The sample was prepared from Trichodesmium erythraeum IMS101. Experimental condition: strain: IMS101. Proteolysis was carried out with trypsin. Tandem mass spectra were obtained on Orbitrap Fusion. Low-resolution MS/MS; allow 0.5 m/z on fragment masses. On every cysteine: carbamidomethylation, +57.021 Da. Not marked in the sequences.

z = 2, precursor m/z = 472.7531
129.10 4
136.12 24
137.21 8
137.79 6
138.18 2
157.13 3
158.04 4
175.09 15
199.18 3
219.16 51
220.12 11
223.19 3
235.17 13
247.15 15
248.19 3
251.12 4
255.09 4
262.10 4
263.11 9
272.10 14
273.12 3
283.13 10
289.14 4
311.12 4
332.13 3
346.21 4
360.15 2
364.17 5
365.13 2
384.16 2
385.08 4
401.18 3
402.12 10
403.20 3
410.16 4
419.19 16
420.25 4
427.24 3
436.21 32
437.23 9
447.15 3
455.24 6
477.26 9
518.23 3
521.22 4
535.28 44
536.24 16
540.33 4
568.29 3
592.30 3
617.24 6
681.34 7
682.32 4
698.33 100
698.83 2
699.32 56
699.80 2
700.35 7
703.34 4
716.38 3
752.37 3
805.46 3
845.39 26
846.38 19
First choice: VFYVFNR
Assignment confidence: 99%
Modifications: none; Molecular formula: C47H65N11O10; Theoretical neutral mass: 943.4916 Da; Share of listed intensity explained: 60%; From protein: Dynamin N-terminal domain-containing protein (Tery_4018, Q10XI8); Residues: 289-295; Organism: Trichodesmium erythraeum
Matched peaks:
136.12 Imm-Y
157.13 y1-H2O
158.04 y1-NH3
175.09 y1
219.16 a2
247.15 b2
272.10 y2-NH3
289.14 y2
410.16 b3
419.19 y3-NH3
420.25 y3-NH3 M+1
436.21 y3
437.23 y3 M+1
518.23 y4-NH3
535.28 y4
536.24 y4 M+1
681.34 y5-NH3
682.32 y5-NH3 M+1
698.33 y5
752.37 b6-H2O
845.39 y6